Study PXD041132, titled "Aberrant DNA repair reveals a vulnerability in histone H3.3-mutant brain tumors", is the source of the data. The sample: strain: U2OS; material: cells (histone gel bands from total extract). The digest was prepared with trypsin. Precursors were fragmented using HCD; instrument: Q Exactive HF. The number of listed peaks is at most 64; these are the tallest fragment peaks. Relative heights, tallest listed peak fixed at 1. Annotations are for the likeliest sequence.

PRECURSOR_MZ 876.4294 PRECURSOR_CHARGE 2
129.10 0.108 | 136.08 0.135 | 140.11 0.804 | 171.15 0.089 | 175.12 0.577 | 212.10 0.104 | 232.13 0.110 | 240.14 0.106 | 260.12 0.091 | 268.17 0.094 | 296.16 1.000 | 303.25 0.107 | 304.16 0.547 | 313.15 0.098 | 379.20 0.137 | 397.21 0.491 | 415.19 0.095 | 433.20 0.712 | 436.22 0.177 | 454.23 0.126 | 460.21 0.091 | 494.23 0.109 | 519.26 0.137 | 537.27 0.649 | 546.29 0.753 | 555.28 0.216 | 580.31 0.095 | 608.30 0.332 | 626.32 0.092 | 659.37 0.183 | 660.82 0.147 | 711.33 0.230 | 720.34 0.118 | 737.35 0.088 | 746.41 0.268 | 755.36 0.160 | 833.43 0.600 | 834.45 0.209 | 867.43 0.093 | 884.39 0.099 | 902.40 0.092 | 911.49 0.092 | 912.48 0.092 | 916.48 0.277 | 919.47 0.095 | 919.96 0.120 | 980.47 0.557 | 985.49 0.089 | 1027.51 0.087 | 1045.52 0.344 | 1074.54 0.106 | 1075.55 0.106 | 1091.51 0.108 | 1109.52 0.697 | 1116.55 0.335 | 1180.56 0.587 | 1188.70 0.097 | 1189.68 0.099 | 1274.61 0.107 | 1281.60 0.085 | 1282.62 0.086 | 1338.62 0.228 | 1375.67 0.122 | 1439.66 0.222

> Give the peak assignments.
y(1) (175.12), int TGT (260.12), b(2)-NH3 (296.16), y(2) (304.16), b(3)-NH3 (397.21), y(3)-H2O (415.19), y(3) (433.20), b(4)-NH3 (454.23), y(4) (546.29), b(5)-NH3 (555.28), b(6)-NH3 (626.32), y(5) (659.37), y(12)-H2O^2 (660.82), y(13)-H2O^2 (711.33), y(13)^2 (720.34), y(6) (746.41), b(7)-NH3 (755.36), y(7) (833.43), precursor-H2O^2 (867.43), b(8)-NH3 (902.40), y(8) (980.47), y(9)-CH4SO (1045.52), y(9)-H2O (1091.51), y(9) (1109.52), y(10)-CH4SO (1116.55), y(10) (1180.56), y(11) (1281.60), y(12) (1338.62), y(13)-CH4SO (1375.67), y(13) (1439.66)

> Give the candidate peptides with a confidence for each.
QK(prop)TGTAEM(ox)SSILEER
Confidence: fairly high

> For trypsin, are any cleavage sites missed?
Zero missed sites.

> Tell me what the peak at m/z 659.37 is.
Peak at m/z 659.37, assigned y(5): the last 5 residues (ILEER), charge 1+.

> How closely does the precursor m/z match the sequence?
Calc. m/z 876.4276, error +2.0 ppm.

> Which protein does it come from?
ATP synthase F(1) complex subunit alpha, mitochondrial (ATP5F1A, P25705), residues 44 to 58.